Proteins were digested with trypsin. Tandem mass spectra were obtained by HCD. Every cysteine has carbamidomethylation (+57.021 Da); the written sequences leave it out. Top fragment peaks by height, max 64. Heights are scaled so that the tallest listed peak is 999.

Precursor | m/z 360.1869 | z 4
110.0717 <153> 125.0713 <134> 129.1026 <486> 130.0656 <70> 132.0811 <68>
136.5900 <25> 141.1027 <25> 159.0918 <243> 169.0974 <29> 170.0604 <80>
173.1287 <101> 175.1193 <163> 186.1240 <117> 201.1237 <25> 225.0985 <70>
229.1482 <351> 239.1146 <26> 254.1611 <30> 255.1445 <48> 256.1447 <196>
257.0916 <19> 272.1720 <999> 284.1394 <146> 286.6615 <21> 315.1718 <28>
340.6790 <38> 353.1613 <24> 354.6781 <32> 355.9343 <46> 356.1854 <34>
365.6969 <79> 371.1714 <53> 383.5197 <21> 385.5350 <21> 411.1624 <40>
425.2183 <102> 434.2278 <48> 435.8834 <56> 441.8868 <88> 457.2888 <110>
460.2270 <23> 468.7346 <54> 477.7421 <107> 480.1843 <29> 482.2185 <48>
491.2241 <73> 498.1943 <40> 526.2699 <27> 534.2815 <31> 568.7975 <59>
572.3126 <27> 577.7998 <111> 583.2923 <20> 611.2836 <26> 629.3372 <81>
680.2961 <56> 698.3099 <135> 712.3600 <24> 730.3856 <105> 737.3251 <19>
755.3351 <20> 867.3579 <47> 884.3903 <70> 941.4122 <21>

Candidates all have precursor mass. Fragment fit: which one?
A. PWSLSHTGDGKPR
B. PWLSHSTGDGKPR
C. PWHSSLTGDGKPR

Best fit: A
b and y ions matched to peaks: 20 for A, 17 for B and 16 for C.

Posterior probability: 99%
Annotation: [(272.1720, "y2"), (229.1482, "y4++"), (159.0918, "W immonium"), (256.1447, "a2"), (175.1193, "y1"), (110.0717, "H immonium"), (284.1394, "b2"), (186.1240, "int(GK)"), (577.7998, "y11++"), (457.2888, "y4"), (477.7421, "y9++"), (730.3856, "y7"), (425.2183, "y8-H2O++"), (173.1287, "int(SL-CO)"), (629.3372, "y6"), (365.6969, "y7++"), (491.2241, "b9++"), (225.0985, "int(SH)"), (568.7975, "y11-H2O++"), (468.7346, "y9-H2O++"), (371.1714, "b3"), (482.2185, "b9-H2O++"), (434.2278, "y8++"), (255.1445, "y2-NH3"), (355.9343, "p-NH3++++"), (411.1624, "int(HTGD)"), (356.1854, "p-NH3++++ iso1"), (354.6781, "b6++"), (534.2815, "y10++"), (254.1611, "y2-H2O"), (315.1718, "y6++"), (572.3126, "y5"), (239.1146, "int(HT)"), (136.5900, "y2++"), (201.1237, "int(SL)"), (353.1613, "b3-H2O"), (385.5350, "y11+++"), (286.6615, "y5++")]